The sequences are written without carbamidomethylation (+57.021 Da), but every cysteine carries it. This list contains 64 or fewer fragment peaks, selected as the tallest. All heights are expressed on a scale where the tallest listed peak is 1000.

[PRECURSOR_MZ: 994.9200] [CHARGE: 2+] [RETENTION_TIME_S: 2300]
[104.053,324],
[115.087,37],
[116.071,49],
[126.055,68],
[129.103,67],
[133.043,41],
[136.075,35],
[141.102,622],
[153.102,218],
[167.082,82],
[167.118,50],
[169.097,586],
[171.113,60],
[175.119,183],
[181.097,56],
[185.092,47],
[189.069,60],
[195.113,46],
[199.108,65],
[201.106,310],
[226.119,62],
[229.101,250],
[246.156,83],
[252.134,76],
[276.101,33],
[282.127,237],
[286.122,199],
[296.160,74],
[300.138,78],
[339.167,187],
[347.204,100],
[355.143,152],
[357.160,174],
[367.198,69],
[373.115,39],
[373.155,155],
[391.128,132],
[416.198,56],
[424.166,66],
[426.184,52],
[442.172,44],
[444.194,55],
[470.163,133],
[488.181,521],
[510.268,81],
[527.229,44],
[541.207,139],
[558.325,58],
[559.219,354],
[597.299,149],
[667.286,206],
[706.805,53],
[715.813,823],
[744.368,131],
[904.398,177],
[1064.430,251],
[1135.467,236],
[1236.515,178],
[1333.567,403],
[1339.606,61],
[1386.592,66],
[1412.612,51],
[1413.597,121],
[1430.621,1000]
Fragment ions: y(1) at 175.12, y(2) at 246.16, y(3) at 347.20, y(4) at 510.27, y(5) at 597.30, y(6) at 744.37, y(7) at 904.40, y(8) at 1064.43, y(9) at 1135.47, y(10) at 1236.52, y(11) at 1333.57, y(11)(2+) at 667.29, y(12) at 1430.62, y(12)(2+) at 715.81, b(2) at 169.10, b(3) at 300.14, b(4) at 357.16, b(5) at 444.19, b(6) at 559.22, y(12)-18 at 1412.61, y(12)-17 at 1413.60, y(12)-18(2+) at 706.81, b(3)-18 at 282.13, b(5)-18 at 426.18, b(6)-18 at 541.21, a(2) at 141.10, a(5) at 416.20, int. PP-28 at 167.12, int. PT-28 at 171.11, int. PT-18 at 181.10, int. MG at 189.07, int. PP at 195.11, int. PT at 199.11, int. PM-28 at 201.11, int. PM at 229.10, int. MGS at 276.10, int. PMG at 286.12, int. PPT at 296.16, int. PPTA at 367.20, int. PMGS at 373.16, int. MGSD at 391.13, int. PMGSD at 488.18, int. PPTAC at 527.23, M immonium at 104.05, C(cam) immonium at 133.04, Y immonium at 136.08
Matches:
  APMGSDPPTACCFSYTAR	0.99
Share of listed intensity explained: 86%
Bond coverage: 16 of 17
Order taken from the database: A1-P2

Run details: The sample originates from Homo sapiens. The study maps proteome changes in primary human peripheral blood mononuclear cells after inflammatory stimulation and after additional dexamethasone treatment. This dataset holds the secreted proteins (culture supernatant) of stimulated, dexamethasone-treated cells from three donors, each measured twice. Recorded for this sample: material: PBMC culture supernatant; treatment: inflammatory stimulation plus dexamethasone; method: Q Exactive LC-MS/MS. How were the ions fragmented? By HCD.